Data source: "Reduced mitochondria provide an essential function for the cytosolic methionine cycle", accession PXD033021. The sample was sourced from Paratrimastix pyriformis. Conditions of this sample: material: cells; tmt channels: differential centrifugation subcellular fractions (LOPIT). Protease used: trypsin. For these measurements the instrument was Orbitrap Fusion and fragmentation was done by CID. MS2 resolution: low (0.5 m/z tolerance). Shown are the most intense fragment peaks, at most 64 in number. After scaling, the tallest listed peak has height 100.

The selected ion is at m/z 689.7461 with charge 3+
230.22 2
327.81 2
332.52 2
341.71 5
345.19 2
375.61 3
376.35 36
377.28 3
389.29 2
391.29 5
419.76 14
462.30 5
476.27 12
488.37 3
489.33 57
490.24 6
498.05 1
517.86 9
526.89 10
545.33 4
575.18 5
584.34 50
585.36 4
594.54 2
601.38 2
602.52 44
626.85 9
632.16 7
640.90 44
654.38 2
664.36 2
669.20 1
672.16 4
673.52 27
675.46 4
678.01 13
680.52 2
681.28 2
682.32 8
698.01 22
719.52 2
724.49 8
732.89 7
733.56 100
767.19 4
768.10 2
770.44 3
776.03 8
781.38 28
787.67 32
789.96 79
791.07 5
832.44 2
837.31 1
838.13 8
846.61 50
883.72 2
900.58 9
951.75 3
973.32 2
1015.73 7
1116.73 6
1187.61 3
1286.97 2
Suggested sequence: [TMT6plex]-DISHVGLTDLNALLK[TMT6plex] [almost certain, 99%]
Modified residues: a TMT 6/10/11-plex tag on the N-terminus and a TMT 6/10/11-plex tag on K15
Calculated mass: 2066.2141 Da
Precursor error: +1.1 ppm
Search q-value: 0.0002
Protein: Cullin-associated NEDD8-dissociated protein 1 (PAPYR_1660, A0ABQ8UUC3)
Protein's organism: Paratrimastix pyriformis
Observed mass: 2066.216 Da
Order taken from the database: I2-S3
Identified fragments: 341.71 b4++; 345.19 b1; 376.35 y1; 377.28 y1 M+1; 391.29 b5++; 419.76 b6++; 476.27 b7++; 489.33 y2; 490.24 y2 M+1; 517.86 b8-H2O++; 526.89 b8++; 545.33 b3; 584.34 b9++; 602.52 y3; 640.90 b10++; 664.36 b4-H2O; 673.52 y4; 682.32 b4; 698.01 b11++; 724.49 b12-H2O++; 733.56 b12++; 770.44 y5-NH3; 781.38 b5; 787.67 y5; 789.96 b13++; 846.61 b14++; 900.58 y6; 951.75 b7; 1015.73 y7; 1116.73 y8; 1286.97 y10